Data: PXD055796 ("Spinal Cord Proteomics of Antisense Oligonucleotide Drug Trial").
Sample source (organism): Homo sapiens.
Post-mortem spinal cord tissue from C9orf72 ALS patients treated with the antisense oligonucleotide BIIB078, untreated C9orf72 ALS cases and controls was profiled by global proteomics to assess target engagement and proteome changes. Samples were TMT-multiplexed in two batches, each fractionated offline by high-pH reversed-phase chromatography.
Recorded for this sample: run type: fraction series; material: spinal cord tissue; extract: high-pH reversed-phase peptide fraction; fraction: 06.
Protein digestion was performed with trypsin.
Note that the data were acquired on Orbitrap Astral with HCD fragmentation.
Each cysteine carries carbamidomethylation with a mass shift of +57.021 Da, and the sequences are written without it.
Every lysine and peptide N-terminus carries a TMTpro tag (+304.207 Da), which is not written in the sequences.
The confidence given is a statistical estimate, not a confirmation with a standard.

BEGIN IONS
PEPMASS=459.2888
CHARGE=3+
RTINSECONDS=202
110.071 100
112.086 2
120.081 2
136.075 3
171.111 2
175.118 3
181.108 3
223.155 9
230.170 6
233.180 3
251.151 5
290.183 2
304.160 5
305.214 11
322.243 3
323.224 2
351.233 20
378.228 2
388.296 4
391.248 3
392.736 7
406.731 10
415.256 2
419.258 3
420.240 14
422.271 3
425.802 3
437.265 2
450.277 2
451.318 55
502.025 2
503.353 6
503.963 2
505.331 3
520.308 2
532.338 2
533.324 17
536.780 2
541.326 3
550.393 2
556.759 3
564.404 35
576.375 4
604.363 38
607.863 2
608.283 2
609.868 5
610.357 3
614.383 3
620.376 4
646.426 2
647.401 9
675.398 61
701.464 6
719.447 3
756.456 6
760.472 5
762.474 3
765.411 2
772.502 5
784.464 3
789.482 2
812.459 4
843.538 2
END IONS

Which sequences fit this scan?
DIAAHIK (99%)

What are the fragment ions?
  110.071 H immonium
  675.398 b4
  451.318 y1
  604.363 b3
  564.404 y2
  351.233 y3++
  533.324 b2
  420.240 b1
  305.214 whole tag
  406.731 b5++
  223.155 internal-HI-CO
  647.401 a4
  701.464 y3
  251.151 internal-HI
  772.502 y4
  812.459 b5
  576.375 a3
  505.331 a2
  784.464 a5
  422.271 y5++
  843.538 y5

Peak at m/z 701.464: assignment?
The ion observed at m/z 701.464 is y3. It represents the last 3 residues (HIK), charge 1+.

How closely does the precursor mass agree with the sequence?
The m/z should be 459.2900 in theory, so the error is -2.5 ppm.